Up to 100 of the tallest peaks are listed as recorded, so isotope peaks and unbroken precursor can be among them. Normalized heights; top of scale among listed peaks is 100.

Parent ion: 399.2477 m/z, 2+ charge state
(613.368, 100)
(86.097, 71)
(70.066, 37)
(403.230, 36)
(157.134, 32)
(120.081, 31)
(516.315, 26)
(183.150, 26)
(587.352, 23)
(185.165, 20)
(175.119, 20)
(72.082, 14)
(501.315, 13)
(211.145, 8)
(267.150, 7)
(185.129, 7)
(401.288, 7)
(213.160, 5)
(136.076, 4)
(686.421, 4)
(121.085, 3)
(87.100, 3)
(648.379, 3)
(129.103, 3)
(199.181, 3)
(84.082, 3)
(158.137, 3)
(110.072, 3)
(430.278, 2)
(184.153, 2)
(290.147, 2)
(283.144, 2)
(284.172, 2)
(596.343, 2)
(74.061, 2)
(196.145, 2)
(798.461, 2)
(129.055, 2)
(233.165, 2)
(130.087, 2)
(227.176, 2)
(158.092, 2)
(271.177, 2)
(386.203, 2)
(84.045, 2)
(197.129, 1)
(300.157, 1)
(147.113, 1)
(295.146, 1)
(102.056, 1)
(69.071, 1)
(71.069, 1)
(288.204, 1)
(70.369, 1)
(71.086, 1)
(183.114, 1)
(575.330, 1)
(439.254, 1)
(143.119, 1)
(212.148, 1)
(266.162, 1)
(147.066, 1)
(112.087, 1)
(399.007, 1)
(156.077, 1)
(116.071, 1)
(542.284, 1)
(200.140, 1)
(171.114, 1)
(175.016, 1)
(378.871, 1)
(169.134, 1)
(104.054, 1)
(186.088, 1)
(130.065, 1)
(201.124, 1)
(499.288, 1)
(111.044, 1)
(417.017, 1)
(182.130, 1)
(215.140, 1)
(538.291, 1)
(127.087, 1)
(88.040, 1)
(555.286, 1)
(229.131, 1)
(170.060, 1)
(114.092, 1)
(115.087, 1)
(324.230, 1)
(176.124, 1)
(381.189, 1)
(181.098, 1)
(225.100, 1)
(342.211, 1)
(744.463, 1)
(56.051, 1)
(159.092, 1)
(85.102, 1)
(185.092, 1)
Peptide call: ALPILDR (confidence 0.80)
Peak assignments: immonium P at 70.066, immonium P 13C at 71.069, immonium L/I at 86.097, immonium L/I 13C at 87.100, immonium D at 88.040, immonium R-NH3 at 112.087, a_2 at 157.134, y_1-NH3 at 158.092, a_2 13C at 158.137, y_1 at 175.119, y_1 13C at 176.124, int LP-CO at 183.150, int LP-CO 13C at 184.153, b_2 at 185.129, int IL-CO at 199.181, int LP at 211.145, int LP 13C at 212.148, int IL at 227.176, y_2 at 290.147, int LPI at 324.230, y_3-NH3 at 386.203, y_3 at 403.230, int PILD at 439.254, y_4-NH3 at 499.288, y_4 at 516.315, y_5-NH3 at 596.343, y_5 at 613.368

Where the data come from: Species sampled: Enterobacter cloacae. The sample: strain: ATCC 23355; material: cell lysate; extract: streptavidin enrichment of click-labelled proteins. The sample was digested using trypsin. Acquisition was done on Q Exactive Plus. Charge deconvolution was applied to those fragments whose charge was readable.